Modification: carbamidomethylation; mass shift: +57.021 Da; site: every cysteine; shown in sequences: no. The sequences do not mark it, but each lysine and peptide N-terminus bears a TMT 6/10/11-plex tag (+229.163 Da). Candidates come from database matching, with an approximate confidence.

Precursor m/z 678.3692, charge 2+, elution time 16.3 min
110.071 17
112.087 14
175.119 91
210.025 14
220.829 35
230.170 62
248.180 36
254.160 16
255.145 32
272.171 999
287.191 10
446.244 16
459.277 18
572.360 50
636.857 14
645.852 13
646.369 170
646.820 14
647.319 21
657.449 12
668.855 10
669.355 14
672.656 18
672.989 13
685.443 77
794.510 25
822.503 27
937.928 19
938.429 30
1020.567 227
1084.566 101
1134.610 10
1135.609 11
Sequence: GATLIHM[Oxidation]DPR
Match confidence: 0.99
Modifications: oxidation on M7 | Formula: C55[13C]4H99N16[15N]O17S | Monoisotopic mass: 1354.7230 Da | Intensity explained: 87% | Species: Oceanidesulfovibrio marinus | Measured neutral mass: 1354.724 Da | Order not fixed by the main ion series: A2-T3, M7-D8
Fragment matches: 175.119 (y1) | 272.171 (y2) | 287.191 (b1) | 459.277 (b3) | 572.360 (b4) | 685.443 (b5) | 822.503 (b6) | 1084.566 (b8) | 254.160 (y2-H2O) | 255.145 (y2-NH3) | 1020.567 (b8-CH4SO) | 657.449 (a5) | 794.510 (a6) | 646.369 (precursor-CH4SO²⁺) | 110.071 (Imm-H) | 112.087 (Imm-R-NH3) | 230.170 (tag ion)

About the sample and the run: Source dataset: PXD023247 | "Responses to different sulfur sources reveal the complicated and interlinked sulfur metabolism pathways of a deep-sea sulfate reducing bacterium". The sample analysed here came from Oceanidesulfovibrio marinus. Sample details: run type: fraction series; strain: CS1; material: cells. Cleaved with trypsin. MS/MS on Q Exactive Plus, fragmentation by HCD.